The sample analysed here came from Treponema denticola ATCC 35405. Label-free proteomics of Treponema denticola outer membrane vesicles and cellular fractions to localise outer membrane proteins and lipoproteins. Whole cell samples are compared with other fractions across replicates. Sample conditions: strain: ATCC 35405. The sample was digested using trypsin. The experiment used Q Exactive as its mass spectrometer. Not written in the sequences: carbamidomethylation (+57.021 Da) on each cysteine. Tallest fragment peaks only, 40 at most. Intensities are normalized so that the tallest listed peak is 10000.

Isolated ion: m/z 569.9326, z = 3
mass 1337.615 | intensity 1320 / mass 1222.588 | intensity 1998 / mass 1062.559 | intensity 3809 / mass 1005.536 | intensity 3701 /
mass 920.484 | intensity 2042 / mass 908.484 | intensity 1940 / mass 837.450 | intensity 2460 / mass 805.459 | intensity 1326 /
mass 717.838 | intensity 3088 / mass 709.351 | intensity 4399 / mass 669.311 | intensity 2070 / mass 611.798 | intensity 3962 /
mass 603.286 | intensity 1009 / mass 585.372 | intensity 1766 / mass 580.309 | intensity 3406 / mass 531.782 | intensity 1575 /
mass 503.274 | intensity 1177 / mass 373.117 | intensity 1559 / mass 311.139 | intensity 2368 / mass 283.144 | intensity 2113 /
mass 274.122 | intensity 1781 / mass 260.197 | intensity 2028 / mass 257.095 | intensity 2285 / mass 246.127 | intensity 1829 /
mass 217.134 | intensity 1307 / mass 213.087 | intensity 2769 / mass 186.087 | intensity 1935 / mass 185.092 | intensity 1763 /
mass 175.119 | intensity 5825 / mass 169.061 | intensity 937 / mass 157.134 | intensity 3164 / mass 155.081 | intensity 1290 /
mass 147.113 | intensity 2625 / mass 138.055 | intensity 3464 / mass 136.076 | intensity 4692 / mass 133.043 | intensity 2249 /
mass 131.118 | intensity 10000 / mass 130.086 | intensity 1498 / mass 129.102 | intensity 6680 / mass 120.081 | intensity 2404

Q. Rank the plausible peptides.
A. LCPDCGPAKEYLER (high)

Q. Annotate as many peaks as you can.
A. 133.043 = immonium C(cam), 136.076 = immonium Y, 155.081 = int GP, 175.119 = y1, 185.092 = int PD-CO, 213.087 = int PD, 246.127 = a2, 274.122 = b2, 373.117 = int CPD, 503.274 = y8²⁺, 531.782 = y9²⁺, 580.309 = y4, 603.286 = y10-NH3²⁺, 611.798 = y10²⁺, 669.311 = y11²⁺, 709.351 = y5, 717.838 = y12²⁺, 837.450 = y6, 908.484 = y7, 1005.536 = y8, 1062.559 = y9, 1222.588 = y10, 1337.615 = y11

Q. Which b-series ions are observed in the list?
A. b2.

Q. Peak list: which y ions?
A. y1, y4, y5, y6, y7, y8, y9, y10, y11 and y12.

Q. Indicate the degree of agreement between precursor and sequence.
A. We calculate m/z 569.9325, so the error is +0.2 ppm.

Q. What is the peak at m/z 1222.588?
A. The peak at m/z 1222.588 belongs to y10, i.e. the last 10 residues (CGPAKEYLER), charge 1+.